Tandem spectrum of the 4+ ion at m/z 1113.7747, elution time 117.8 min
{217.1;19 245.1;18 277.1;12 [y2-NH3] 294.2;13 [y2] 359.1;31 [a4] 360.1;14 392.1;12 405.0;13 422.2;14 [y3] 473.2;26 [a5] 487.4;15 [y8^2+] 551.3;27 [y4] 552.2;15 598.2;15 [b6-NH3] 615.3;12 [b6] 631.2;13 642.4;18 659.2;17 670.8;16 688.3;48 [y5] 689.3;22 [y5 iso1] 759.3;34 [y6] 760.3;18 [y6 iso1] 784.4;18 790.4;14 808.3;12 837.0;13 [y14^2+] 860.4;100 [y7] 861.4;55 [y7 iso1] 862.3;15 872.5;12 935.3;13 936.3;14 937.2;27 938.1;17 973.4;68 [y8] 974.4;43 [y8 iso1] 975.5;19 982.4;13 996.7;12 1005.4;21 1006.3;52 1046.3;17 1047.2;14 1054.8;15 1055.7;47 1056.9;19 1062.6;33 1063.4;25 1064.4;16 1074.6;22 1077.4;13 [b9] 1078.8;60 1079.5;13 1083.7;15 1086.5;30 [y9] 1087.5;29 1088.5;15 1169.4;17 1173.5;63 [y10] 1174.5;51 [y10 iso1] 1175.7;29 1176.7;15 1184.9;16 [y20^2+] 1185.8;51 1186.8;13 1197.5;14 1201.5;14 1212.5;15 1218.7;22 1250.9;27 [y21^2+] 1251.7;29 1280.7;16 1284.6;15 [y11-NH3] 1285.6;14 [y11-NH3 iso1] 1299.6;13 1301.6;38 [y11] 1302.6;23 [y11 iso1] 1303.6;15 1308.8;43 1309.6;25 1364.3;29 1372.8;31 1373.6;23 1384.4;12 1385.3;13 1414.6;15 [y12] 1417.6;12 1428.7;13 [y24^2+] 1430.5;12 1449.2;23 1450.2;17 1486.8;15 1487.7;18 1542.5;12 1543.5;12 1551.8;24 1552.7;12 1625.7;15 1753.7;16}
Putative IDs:
#1 AAPFNNWM[+15.9949]EGAM[+15.9949]EDLQDMFIVHSIEEIQSLITAHEQFK (75%)
#2 AAPFNNWM[+15.9949]EGAMEDLQDM[+15.9949]FIVHSIEEIQSLITAHEQFK (15%)
#3 AAPFNNWMEGAM[+15.9949]EDLQDM[+15.9949]FIVHSIEEIQSLITAHEQFK (10%)
Localization is not certain.
From protein: Alpha-actinin-2 (ACTN2, P35609); Location: 525-562; Taxon: Homo sapiens

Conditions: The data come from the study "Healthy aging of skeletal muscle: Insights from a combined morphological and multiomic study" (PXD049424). Sample species: Homo sapiens. Cleaved with trypsin. MS2 spectra: HCD, acquired on Orbitrap Fusion Lumos. Expect fragment mass errors of up to 0.5 m/z.